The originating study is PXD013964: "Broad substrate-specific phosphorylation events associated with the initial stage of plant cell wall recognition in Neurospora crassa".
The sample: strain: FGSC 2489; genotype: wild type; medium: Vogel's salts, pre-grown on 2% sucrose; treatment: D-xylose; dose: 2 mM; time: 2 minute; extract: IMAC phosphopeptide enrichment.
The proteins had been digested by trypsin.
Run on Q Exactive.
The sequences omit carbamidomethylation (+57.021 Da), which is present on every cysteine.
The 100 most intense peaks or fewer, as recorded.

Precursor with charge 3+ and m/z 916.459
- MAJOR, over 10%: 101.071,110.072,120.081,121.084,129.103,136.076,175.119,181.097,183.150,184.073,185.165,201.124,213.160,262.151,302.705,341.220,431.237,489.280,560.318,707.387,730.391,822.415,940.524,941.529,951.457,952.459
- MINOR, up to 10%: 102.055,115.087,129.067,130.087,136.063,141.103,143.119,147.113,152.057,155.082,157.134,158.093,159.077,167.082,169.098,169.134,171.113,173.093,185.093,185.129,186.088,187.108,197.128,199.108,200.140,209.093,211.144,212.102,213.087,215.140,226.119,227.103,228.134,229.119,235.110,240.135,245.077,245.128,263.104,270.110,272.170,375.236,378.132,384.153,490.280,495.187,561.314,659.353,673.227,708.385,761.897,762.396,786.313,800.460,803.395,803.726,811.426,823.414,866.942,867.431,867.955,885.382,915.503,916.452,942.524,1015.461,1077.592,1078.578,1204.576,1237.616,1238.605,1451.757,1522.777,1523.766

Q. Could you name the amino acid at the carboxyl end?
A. R, arginine.

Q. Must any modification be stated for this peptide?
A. No reportable modification.

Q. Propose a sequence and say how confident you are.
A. IVQPGDNCELVATLCHPIAVEAGQR
Assignment confidence: very strong
Close rivals: none in contention

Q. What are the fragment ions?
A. y1 (175.119) | y4 (431.237) | y6 (659.353) | y7 (730.391) | y9 (940.524) | y10 (1077.592) | y11 (1237.616) | y13 (1451.757) | y14 (1522.777) | y14++ (761.897) | y15++ (811.426) | b2 (213.160) | b3 (341.220) | y1-NH3 (158.093) | a2 (185.165) | internal-PGD (270.110) | internal-PGDN (384.153) | internal-PGDNCE (673.227) | immonium Q (101.071) | immonium E (102.055) | immonium H (110.072) | y14++ 13C (762.396) | y9 13C (941.529) | y9 13C2 (942.524)

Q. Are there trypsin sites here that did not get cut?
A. None.

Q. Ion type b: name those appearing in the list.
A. b2 and b3.